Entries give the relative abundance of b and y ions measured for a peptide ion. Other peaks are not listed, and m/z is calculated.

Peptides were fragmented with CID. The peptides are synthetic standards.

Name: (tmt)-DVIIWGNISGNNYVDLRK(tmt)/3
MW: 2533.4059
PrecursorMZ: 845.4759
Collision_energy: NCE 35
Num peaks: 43
323.234 82 y3(2+)
345.197 25 b1
376.276 25 y1
380.748 3 y4(2+)
444.266 38 b2
511.813 4 y6(2+)
532.377 4 y2
557.350 63 b3
568.835 9 y7(2+)
625.856 7 y8(2+)
645.461 38 y3
654.367 9 y9(2+)
670.434 78 b4
697.883 24 y10(2+)
754.425 24 y11(2+)
760.488 33 y4
811.447 14 y12(2+)
856.513 20 b5
859.556 5 y5
913.534 12 b6
932.997 100 y14(2+)
989.539 73 y15(2+)
1022.620 8 y6
1027.577 20 b7
1046.081 53 y16(2+)
1080.076 14 b17(2+)
1095.615 43 y17(2+)
1136.662 3 y7
1140.661 11 b8
1227.693 5 b9
1250.705 1 y8
1284.715 2 b10
1307.727 5 y9
1394.759 16 y10
1398.758 3 b11
1507.843 1 y11
1512.801 2 b12
1621.886 1 y12
1675.864 2 b13
1678.907 1 y13
1774.932 2 b14
1864.987 2 y14
1889.959 28 b15

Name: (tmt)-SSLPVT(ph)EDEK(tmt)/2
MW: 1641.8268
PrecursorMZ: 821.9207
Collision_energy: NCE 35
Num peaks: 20
317.202 11 b1
376.276 28 y1
404.234 32 b2
505.318 96 y2
515.239 3 y6(2+)
517.318 100 b3
563.765 3 y7(2+)
614.371 3 b4
620.345 26 y3
713.440 20 b5
749.388 79 y4
894.453 1 b6
930.402 7 y5
1023.496 6 b7
1029.470 47 y6
1126.523 56 y7
1138.523 42 b8
1239.607 7 y8
1267.566 9 b9
1326.639 4 y9

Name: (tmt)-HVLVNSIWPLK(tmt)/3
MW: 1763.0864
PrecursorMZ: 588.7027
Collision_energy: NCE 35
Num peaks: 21
293.710 39 y3(2+)
339.729 3 b4(2+)
367.229 2 b1
376.276 100 y1
386.750 89 y4(2+)
396.750 15 b5(2+)
440.266 27 b6(2+)
443.292 1 y5(2+)
466.298 3 b2
489.360 28 y2
496.808 30 b7(2+)
543.829 4 y7(2+)
638.374 14 b9(2+)
678.450 7 b4
694.916 11 b10(2+)
772.492 63 y4
792.493 3 b5
879.525 4 b6
885.576 2 y5
992.609 51 b7
1178.688 12 b8